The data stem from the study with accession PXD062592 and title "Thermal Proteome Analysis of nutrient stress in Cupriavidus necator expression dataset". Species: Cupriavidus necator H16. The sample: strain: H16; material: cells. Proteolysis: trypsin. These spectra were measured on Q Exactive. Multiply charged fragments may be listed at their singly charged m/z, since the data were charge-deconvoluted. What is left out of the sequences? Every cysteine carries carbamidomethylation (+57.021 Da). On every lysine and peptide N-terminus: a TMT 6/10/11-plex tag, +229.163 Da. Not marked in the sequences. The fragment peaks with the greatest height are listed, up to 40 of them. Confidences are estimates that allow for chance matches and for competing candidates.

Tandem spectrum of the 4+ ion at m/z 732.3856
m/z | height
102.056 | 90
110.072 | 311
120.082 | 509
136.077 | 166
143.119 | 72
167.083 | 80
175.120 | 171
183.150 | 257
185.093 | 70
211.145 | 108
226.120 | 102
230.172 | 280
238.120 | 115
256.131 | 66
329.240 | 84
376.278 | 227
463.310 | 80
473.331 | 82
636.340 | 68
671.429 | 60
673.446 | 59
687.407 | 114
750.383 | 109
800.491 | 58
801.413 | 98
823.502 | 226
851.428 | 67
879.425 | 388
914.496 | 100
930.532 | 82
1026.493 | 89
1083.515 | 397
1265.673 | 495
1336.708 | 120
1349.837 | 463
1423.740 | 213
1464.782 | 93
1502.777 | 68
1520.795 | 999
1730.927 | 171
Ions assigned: y12 1520.80, F immonium 120.08, y9 1265.67, b8 1083.52, b6 879.43, intact tag 230.17, internal IP-28 183.15, y5 823.50, y11 1423.74, y14 1730.93, y1 175.12, Y immonium 136.08, y10 1336.71, internal PSA-18 238.12, b5 750.38, internal IP 211.15, E immonium 102.06, b7 1026.49, b1 329.24, internal PS-18 167.08, internal PS 185.09, b3 636.34, y12-18 1502.78, a6 851.43, internal PSA 256.13
Best hit: VFCGGEFGIPLPSAPTEDAGKYR (confidence 99%)
PTMs: only the fixed ones
Chemical formula: C127[13C]8H206N30[15N]2O38S
Matched intensity: 73%
Bond coverage: 13 of 22
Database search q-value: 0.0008
From protein: Nitrous-oxide reductase (nosZ, Q59105)
Location: 207-229